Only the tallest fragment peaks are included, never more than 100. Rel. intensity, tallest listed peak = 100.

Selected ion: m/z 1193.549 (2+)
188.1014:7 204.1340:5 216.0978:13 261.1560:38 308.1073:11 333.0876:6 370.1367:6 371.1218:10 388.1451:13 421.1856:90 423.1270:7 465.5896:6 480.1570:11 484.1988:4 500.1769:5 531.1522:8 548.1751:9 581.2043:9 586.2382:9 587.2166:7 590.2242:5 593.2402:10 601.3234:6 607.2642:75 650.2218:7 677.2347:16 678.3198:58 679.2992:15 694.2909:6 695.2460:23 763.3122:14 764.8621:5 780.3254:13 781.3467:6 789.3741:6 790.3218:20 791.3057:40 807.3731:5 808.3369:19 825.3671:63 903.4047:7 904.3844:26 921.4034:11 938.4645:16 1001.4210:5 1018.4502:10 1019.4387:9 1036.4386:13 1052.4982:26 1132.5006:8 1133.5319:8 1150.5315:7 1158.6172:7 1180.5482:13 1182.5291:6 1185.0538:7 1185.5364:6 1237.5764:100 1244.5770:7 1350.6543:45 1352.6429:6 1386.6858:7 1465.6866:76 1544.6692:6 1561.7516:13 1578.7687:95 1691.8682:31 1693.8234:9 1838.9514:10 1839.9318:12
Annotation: [(204.1340, "y2 +GK"), (261.1560, "y3 +G"), (421.1856, "y4 +C(+57.02)"), (607.2642, "y5 +W"), (825.3671, "y7 +FA"), (938.4645, "y8 +I"), (1052.4982, "y9 +N"), (1180.5482, "y10 +Q"), (1237.5764, "y11 +G"), (1350.6543, "y12 +L"), (1465.6866, "y13 +D"), (1578.7687, "y14 +L"), (1691.8682, "y15 +I"), (216.0978, "b2 +NT"), (388.1451, "b4 +GD"), (548.1751, "b5 +C(+57.02)"), (695.2460, "b6 +F"), (808.3369, "b7 +I"), (921.4034, "b8 +L"), (1036.4386, "b9 +D"), (370.1367, "b4-H2O"), (371.1218, "b4-NH3"), (531.1522, "b5-NH3"), (677.2347, "b6-H2O"), (790.3218, "b7-H2O"), (791.3057, "b7-NH3"), (903.4047, "b8-H2O"), (904.3844, "b8-NH3"), (1132.5006, "b10-NH3"), (188.1014, "a2"), (308.1073, "int. C(+57.02)F"), (333.0876, "int. GDC(+57.02)"), (480.1570, "int. GDC(+57.02)F")]
Best hit: NTGDC(+57.02)FILDLGQNIFAWC(+57.02)GGK
Conf.: 99%
Monoisotopic mass: 2385.0882 Da; Intensity explained: 74%; Bond coverage: 16 of 20; Observed mass: 2385.083 Da; Residues whose order the peaks leave open: N1-T2, G3-D4, F15-A16, G20-K21

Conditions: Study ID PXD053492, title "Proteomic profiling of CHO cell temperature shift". The origin of the sample is Cricetulus griseus. Conditions of this sample: strain: CHO-K1 (monoclonal antibody producing); material: cells; medium: SFM-II; treatment: 37 °C (no shift). enzyme=trypsin. Acquisition details: instrument Orbitrap Eclipse, fragmentation HCD.